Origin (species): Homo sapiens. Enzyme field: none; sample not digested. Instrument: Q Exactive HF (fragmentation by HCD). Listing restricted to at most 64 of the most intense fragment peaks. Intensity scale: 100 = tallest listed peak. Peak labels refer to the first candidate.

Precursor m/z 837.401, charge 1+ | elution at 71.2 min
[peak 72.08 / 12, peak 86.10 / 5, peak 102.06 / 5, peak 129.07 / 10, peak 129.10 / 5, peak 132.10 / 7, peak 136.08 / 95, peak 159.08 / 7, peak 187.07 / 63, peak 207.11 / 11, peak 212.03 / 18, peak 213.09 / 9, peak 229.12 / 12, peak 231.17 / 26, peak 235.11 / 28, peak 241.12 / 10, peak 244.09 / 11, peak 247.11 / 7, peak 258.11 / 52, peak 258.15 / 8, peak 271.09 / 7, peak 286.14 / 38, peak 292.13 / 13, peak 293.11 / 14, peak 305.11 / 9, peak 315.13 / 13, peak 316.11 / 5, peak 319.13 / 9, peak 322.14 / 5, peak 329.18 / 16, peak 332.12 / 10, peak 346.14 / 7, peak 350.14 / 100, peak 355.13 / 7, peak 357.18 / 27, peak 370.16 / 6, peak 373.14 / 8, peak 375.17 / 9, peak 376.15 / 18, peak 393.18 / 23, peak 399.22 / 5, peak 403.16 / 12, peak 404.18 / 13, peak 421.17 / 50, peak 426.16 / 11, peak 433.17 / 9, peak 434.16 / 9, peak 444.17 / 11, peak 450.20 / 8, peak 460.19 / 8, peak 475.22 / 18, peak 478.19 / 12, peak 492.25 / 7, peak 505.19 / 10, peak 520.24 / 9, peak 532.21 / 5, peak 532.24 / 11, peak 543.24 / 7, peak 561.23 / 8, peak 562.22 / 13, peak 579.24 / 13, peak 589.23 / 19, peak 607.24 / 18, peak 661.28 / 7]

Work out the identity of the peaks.
y1 132.10, y2 231.17, b2 187.07, b3 350.14, b4 421.17, b5 478.19, b6 607.24, y4-H2O 399.22, b4-H2O 403.16, b5-H2O 460.19, b6-H2O 589.23, a2 159.08, a3 322.14, a4 393.18, a5 450.20, a6 579.24, AG internal 129.07, YA-CO internal 207.11, EV internal 229.12, YA internal 235.11, AGE internal 258.11, GEV internal 286.14, YAG internal 292.13, EY internal 293.11, AGEV internal 357.18, V immonium 72.08, L/I immonium 86.10, E immonium 102.06, Y immonium 136.08

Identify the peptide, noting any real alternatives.
1. GEYAGEVL (fairly high)